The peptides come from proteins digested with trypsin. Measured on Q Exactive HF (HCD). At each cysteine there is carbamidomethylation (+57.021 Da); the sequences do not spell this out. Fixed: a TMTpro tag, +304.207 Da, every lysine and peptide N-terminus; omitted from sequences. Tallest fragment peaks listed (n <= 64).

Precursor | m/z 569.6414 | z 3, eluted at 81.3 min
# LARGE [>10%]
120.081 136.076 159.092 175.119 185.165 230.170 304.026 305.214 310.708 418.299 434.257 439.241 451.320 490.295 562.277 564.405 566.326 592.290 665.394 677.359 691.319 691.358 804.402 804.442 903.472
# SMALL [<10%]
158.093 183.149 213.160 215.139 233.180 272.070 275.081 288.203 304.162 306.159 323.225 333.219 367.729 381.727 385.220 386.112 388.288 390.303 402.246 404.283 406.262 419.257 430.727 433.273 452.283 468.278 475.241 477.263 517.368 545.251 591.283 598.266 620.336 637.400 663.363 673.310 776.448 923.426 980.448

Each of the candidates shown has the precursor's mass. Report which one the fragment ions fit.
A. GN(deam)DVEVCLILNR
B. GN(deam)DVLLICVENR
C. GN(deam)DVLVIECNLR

Option C: GN(deam)DVLVIECNLR.

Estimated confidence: 98%
Identified fragments:
b3 592.290
b4 691.358
y5 691.319
y6 804.402
y1 175.119
cleaved tag 305.214
y4 562.277
b5 804.442
y7 903.472
y1-NH3 158.093
b2 477.263
a4 663.363
y3 402.246
y2 288.203
y3-NH3 385.220
a5 776.448
y4-NH3 545.251
y5-H2O 673.310